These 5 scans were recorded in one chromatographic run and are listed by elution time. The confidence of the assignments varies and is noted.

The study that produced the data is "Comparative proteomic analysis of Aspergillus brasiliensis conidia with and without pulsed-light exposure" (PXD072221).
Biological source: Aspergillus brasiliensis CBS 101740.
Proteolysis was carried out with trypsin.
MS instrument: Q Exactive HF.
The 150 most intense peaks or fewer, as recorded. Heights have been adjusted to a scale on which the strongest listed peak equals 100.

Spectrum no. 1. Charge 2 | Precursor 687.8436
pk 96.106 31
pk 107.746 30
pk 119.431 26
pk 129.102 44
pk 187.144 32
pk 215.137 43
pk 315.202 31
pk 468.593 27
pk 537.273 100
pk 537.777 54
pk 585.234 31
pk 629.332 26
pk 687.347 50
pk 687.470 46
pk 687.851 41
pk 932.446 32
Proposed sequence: ITVESTDEANPAK (90%)
Formula: C57H95N15O24
Matched intensity: 32%
Bonds covered: 4 of 12
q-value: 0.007
Stretches of unproven order: I1-T2, V3-E4, S5-D7, E8-N10, P11-K13
Fragment annotation:
129.102: y1-H2O
187.144: a2
215.137: b2
315.202: y3
629.332: y6
932.446: y9

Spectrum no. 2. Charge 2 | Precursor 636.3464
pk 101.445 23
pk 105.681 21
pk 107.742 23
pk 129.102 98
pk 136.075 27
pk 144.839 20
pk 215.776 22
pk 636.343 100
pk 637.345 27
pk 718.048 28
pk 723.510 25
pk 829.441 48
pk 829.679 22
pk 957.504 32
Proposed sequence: KWQGQVEGLAR (60%)
Fragment annotation:
636.343: parent²⁺
829.441: y8
957.504: y9

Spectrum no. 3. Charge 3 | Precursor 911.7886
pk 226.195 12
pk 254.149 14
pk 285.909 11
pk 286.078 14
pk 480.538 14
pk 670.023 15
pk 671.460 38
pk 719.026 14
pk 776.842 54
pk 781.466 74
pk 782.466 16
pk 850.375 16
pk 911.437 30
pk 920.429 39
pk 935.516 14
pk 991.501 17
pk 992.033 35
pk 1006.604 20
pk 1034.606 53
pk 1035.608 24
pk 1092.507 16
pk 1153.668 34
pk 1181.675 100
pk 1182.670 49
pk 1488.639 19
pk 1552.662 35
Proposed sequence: IRVNNIAPGVFPSEM[Oxidation]TAGESDEKQK (60%)
Fragment annotation:
254.149: internal PGV
776.842: y14²⁺
781.466: b7
782.466: b7+i
850.375: y15²⁺
920.429: y8
1034.606: b10
1035.608: b10+i
1092.507: y10
1181.675: b11
1182.670: b11+i
1552.662: y14

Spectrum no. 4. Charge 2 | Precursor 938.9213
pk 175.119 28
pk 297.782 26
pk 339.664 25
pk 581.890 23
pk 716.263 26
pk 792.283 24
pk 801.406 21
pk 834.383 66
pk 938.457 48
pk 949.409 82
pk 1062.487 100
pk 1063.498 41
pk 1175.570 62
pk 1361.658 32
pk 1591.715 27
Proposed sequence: AVDDDGEILDSAGNC[Carbamidomethyl]IGR (90%)
Formula: C74H121N23O32S
Matched intensity: 69%
Bonds covered: 7 of 17
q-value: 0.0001
Stretches of unproven order: A1-D3, G6-E7, S11-G17
Fragment annotation:
175.119: y1
834.383: y8
949.409: y9
1062.487: y10
1063.498: y10+i
1175.570: y11
1361.658: y13
1591.715: y15

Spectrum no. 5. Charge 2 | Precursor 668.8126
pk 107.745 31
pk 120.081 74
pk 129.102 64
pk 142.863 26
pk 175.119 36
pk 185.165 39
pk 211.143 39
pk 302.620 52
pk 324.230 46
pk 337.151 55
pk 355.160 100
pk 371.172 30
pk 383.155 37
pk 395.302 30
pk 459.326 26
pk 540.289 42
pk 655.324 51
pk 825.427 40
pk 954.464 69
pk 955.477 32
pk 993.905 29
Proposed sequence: [Gln->pyro-Glu]-QDGVEAVDFFAR (90%)
Formula: C60H85N15O20
Matched intensity: 47%
Bonds covered: 5 of 11
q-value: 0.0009
Stretches of unproven order: Q1-V4, A6-V7, F9-A11
Fragment annotation:
120.081: imm(F)
175.119: y1
355.160: a4
383.155: b4
540.289: y4
655.324: y5
825.427: y7
954.464: y8